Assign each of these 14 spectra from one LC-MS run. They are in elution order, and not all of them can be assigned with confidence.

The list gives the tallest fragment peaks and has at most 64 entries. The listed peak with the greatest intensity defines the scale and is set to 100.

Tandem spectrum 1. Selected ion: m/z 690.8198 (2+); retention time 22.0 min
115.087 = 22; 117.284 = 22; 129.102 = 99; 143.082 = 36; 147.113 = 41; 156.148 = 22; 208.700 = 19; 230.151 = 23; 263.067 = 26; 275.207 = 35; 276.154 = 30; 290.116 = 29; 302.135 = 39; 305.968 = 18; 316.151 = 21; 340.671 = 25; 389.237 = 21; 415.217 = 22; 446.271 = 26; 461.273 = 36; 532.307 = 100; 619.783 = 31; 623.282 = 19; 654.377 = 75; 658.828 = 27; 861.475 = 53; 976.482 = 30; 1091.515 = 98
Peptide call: AAM(ox)DN(deam)SEIAGEKK 99%
Calculated mass: 1379.6239 Da
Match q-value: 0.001
Taxon: Homo sapiens
Neutral mass: 1379.625 Da
Fragment ions:
- 532.31: y5+
- 129.10: y1-H2O+
- 1091.52: y10+
- 861.48: y8+
- 147.11: y1+
- 143.08: b2+
- 461.27: y4+
- 275.21: y2+
- 619.78: y11++
- 976.48: y9+
- 290.12: b3+
- 263.07: int. M(ox)D
- 115.09: a2+

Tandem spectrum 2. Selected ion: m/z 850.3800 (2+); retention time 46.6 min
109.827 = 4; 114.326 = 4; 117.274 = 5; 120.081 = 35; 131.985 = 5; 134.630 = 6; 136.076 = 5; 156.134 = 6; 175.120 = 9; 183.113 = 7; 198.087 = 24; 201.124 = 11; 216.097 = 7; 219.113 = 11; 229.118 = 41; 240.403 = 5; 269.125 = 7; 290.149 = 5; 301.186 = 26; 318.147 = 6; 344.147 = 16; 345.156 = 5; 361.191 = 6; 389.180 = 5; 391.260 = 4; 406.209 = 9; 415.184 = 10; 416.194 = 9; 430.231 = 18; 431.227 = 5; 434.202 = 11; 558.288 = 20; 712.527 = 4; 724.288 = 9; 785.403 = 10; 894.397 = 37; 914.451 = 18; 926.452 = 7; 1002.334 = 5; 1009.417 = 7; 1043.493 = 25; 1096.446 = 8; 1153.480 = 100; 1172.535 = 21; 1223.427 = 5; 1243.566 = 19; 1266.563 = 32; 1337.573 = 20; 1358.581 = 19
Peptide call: GSAFAIGSDGLC(pam)C(cam)QSR 70%
Neutral mass: 1698.745 Da
Fragment ions:
- 1153.48: y10+
- 894.40: y7+
- 120.08: immonium F
- 1266.56: y11+
- 198.09: b3-H2O+
- 1337.57: y12+
- 434.20: b5+
- 219.11: int. AF
- 175.12: y1+
- 416.19: b5-H2O+
- 406.21: a5+
- 724.29: y5+
- 1096.45: y9+
- 1009.42: y8+
- 216.10: b3+
- 290.15: int. AFA
- 345.16: b4-H2O+

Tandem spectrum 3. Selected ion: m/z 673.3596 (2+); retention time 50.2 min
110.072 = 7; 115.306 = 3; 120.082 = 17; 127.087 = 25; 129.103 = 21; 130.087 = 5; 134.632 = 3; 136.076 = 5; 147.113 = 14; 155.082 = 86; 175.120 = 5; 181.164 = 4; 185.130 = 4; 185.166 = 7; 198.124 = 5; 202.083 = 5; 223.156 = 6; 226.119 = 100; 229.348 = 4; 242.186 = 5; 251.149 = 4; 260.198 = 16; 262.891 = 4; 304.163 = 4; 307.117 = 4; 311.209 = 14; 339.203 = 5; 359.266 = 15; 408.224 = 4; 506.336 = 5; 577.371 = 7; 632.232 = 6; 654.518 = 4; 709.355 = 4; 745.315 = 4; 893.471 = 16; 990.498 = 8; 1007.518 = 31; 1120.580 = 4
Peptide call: (+26)-AGALNSNDAFVLK 90%
Calculated mass: 1344.7038 Da
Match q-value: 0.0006
Neutral mass: 1344.705 Da
Fragment ions:
- 226.12: b3+
- 155.08: b2+
- 1007.52: y9+
- 127.09: a2+
- 129.10: y1-H2O+
- 120.08: immonium F
- 893.47: y8+
- 260.20: y2+
- 359.27: y3+
- 311.21: a4+
- 147.11: y1+
- 990.50: y9-NH3+
- 577.37: y5+
- 506.34: y4+
- 242.19: y2-H2O+
- 339.20: b4+
- 202.08: int. NS
- 130.09: y1-NH3+
- 198.12: a3+
- 185.13: int. AL

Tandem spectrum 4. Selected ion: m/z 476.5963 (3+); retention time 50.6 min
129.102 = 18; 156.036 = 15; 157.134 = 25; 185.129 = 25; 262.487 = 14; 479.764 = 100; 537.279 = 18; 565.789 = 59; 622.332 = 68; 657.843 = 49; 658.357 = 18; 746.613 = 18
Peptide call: LALGN(deam)GLRGDVWR 90%
Calculated mass: 1426.7681 Da
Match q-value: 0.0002
Taxon: Homo sapiens
Neutral mass: 1426.767 Da
Fragment ions:
- 479.76: y8++
- 622.33: y11++
- 565.79: y10++
- 185.13: b2+
- 157.13: a2+
- 537.28: y9++

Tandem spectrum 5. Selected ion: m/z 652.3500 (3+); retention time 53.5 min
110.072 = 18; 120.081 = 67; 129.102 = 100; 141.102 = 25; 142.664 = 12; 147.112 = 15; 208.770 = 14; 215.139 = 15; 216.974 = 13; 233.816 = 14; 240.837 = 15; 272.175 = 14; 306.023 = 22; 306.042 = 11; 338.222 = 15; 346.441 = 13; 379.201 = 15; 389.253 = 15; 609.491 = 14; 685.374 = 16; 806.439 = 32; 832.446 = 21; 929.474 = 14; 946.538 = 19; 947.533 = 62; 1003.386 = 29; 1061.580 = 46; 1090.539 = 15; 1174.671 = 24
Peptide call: RAWITGFTGSAGTAVVTMK with an M+1 precursor 90%
Calculated mass: 1953.0142 Da
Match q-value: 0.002
Taxon: Homo sapiens
Neutral mass: 1954.028 Da (M+1 peak)
Fragment ions:
- 129.10: y1-H2O+
- 120.08: immonium F
- 806.44: y8+
- 832.45: b7+
- 685.37: b6+
- 147.11: y1+
- 379.20: y3+

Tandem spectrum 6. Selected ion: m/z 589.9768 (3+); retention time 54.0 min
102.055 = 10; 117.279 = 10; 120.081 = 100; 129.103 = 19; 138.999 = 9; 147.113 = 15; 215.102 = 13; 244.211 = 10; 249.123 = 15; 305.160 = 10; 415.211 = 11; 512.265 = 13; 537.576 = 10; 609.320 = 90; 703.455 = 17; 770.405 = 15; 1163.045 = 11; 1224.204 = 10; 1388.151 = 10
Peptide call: N(deam)GKDLGLAFEIPPHMK 90%
Calculated mass: 1766.9025 Da
Taxon: Homo sapiens
Neutral mass: 1766.909 Da
Fragment ions:
- 120.08: immonium F
- 609.32: y5+
- 129.10: y1-H2O+
- 147.11: y1+
- 770.41: b8+
- 512.27: y4+
- 415.21: y3+
- 305.16: y5++
- 102.06: immonium E

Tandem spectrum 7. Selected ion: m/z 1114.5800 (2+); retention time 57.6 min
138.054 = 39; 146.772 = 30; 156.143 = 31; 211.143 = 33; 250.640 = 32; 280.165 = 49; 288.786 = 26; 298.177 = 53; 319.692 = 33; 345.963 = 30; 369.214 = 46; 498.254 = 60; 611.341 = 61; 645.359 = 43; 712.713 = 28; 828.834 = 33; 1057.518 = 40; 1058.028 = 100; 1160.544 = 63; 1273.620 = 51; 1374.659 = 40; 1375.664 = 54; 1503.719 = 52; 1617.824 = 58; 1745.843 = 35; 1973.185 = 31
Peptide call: IPSLAELETIEQEEASSRPK with an M+1 precursor 99%
Calculated mass: 2226.1380 Da
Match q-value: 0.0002
Taxon: Homo sapiens
Neutral mass: 2227.145 Da (M+1 peak)
Fragment ions:
- 1058.03: y19++ M+1
- 1160.54: y10+
- 611.34: b6+
- 498.25: int. PSLAE
- 1375.66: y12+ M+1
- 298.18: b3+
- 1503.72: y13+
- 1273.62: y11+
- 280.17: b3-H2O+
- 645.36: y6+
- 1374.66: y12+
- 1057.52: y19++
- 1745.84: y15+
- 211.14: b2+

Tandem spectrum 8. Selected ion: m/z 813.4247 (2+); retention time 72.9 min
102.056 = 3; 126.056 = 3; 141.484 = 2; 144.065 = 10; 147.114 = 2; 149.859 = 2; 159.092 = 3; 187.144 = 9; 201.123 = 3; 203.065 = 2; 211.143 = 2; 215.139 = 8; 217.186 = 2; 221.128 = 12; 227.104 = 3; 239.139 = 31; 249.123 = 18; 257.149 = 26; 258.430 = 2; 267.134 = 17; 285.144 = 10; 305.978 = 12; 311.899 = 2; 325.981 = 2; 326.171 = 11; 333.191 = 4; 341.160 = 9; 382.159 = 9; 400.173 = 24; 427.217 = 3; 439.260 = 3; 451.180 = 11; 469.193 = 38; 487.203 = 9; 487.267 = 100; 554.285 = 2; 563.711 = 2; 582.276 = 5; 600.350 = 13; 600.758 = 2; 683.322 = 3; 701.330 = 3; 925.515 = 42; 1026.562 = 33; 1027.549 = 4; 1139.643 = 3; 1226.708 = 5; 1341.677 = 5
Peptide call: (ac)-ELDSITPEVLPGWK 85%
Calculated mass: 1624.8348 Da
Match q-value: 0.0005
Taxon: Homo sapiens
Neutral mass: 1624.835 Da
Fragment ions:
- 487.27: y4+
- 925.52: y8+
- 469.19: b4-H2O+
- 1026.56: y9+
- 257.15: a2+
- 400.17: b3+
- 267.13: b2-H2O+
- 600.35: y5+
- 326.17: int. PEV
- 285.14: b2+
- 144.07: a1+
- 341.16: int. PGW
- 487.20: b4+
- 382.16: b3-H2O+
- 187.14: int. IT-CO
- 215.14: int. IT
- 582.28: b5-H2O+
- 333.19: y2+
- 159.09: immonium W
- 427.22: int. TPEV
- 701.33: b6+
- 201.12: int. SI
- 227.10: int. PE
- 683.32: b6-H2O+
- 1139.64: y10+
- 102.06: immonium E
- 147.11: y1+
- 211.14: int. LP
- 203.07: int. DS

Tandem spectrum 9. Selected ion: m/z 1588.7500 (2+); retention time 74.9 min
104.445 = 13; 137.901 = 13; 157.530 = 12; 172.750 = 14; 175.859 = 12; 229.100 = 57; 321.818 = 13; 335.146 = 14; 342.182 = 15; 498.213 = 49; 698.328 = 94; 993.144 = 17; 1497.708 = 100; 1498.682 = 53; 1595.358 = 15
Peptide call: TVPMINQGSYSENSGIPSMEELISIYC(cam)R with an M+1 precursor 50%
Neutral mass: 3175.485 Da (M+1 peak)
Fragment ions:
- 1497.71: y12+
- 698.33: y5+
- 229.10: int. PM
- 498.21: y3+
- 342.18: int. PMI
- 335.15: y2+

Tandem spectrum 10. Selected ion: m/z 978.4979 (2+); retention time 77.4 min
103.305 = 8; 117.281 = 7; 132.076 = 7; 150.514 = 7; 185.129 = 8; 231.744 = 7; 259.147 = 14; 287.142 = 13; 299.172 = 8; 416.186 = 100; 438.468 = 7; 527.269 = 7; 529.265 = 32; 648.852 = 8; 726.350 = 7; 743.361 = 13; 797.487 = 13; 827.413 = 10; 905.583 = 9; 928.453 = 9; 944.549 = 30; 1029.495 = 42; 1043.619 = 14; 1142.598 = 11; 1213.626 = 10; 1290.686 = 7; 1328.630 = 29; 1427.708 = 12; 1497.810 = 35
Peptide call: (ac)-IMEIVDAITTTAQSHQR 85%
Calculated mass: 1954.9782 Da
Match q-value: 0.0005
Taxon: Homo sapiens
Neutral mass: 1954.981 Da
Fragment ions:
- 416.19: b3+
- 1029.50: y9+
- 529.27: b4+
- 1328.63: y12+
- 259.15: a2+
- 287.14: b2+
- 743.36: b6+
- 1427.71: y13+
- 1142.60: y10+
- 827.41: y7+
- 1213.63: y11+
- 928.45: y8+
- 185.13: int. AI
- 527.27: y4+
- 726.35: y6+

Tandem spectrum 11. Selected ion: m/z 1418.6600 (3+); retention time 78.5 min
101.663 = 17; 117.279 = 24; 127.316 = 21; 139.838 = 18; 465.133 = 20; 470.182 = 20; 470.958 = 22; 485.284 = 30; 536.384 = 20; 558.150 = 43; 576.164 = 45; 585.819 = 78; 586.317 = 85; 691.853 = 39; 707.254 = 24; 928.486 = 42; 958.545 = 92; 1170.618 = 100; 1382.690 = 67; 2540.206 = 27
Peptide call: EM(ox)DSDIETMQQTIEDLEVASDPLYVPDPDPTKFPVNR with an M+3 precursor 50%
Neutral mass: 4252.958 Da (M+3 peak)
Fragment ions:
- 1170.62: y10+
- 958.55: y8+
- 586.32: y10++ M+1
- 585.82: y10++
- 1382.69: y12+
- 576.16: b5-H2O+
- 691.85: y12++
- 485.28: y4+
- 707.25: b6+

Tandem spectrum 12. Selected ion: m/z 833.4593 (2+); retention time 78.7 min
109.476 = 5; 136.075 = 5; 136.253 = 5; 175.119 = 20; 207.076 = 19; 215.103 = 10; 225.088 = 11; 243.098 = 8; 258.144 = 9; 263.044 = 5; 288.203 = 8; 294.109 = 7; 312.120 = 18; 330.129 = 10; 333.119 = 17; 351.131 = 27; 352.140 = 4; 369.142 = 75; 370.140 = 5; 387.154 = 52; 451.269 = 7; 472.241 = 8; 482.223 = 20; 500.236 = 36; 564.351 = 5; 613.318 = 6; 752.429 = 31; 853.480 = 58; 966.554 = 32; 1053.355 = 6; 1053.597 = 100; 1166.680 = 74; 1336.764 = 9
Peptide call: (ac)-EASGLLSLTSTLYLR 85%
Calculated mass: 1664.8985 Da
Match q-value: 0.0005
Taxon: Homo sapiens
Neutral mass: 1664.904 Da
Fragment ions:
- 1053.60: y9+
- 369.14: b4-H2O+
- 1166.68: y10+
- 853.48: y7+
- 387.15: b4+
- 500.24: b5+
- 966.55: y8+
- 752.43: y6+
- 175.12: y1+
- 482.22: b5-H2O+
- 312.12: b3-H2O+
- 225.09: b2-H2O+
- 330.13: b3+
- 215.10: a2+
- 258.14: int. SGL
- 288.20: y2+
- 472.24: a5+
- 243.10: b2+
- 451.27: y3+
- 613.32: b6+
- 564.35: y4+
- 136.08: immonium Y

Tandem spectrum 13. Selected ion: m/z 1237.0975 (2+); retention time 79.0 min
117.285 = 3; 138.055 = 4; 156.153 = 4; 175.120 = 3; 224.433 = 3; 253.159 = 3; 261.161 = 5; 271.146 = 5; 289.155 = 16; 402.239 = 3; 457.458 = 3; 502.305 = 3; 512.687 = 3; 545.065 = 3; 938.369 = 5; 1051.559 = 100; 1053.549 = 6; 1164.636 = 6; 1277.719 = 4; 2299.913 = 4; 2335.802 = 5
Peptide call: (ac)-VFIM(ox)DNC(cam)EELIPEYLNFIR 40%
Neutral mass: 2472.180 Da
Fragment ions:
- 1051.56: y8+
- 289.16: b2+
- 1164.64: y9+
- 261.16: a2+
- 271.15: b2-H2O+
- 938.37: b7+
- 1277.72: y10+
- 402.24: b3+
- 175.12: y1+

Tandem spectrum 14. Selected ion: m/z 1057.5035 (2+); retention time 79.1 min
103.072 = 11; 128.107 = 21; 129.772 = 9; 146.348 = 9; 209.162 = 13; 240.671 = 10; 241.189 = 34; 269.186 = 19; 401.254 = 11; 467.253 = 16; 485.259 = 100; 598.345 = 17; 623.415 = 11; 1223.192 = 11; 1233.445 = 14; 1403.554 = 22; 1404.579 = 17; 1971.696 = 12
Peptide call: (ac)-LLTDILGIEDYNGDMDFK 40%
Neutral mass: 2112.992 Da
Fragment ions:
- 485.26: b4+
- 241.19: a2+
- 1403.55: y12+
- 128.11: a1+
- 269.19: b2+
- 598.35: b5+
- 467.25: b4-H2O+

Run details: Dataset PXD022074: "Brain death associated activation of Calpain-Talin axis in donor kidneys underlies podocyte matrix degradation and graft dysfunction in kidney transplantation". Species of origin: Homo sapiens. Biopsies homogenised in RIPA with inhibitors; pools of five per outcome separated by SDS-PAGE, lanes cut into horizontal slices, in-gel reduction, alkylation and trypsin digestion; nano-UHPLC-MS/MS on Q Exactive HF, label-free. Recorded for this sample: run type: fraction series; material: kidney cortex biopsy, pooled; fraction: gel slice 09. enzyme=trypsin. Spectra were acquired on Q Exactive HF.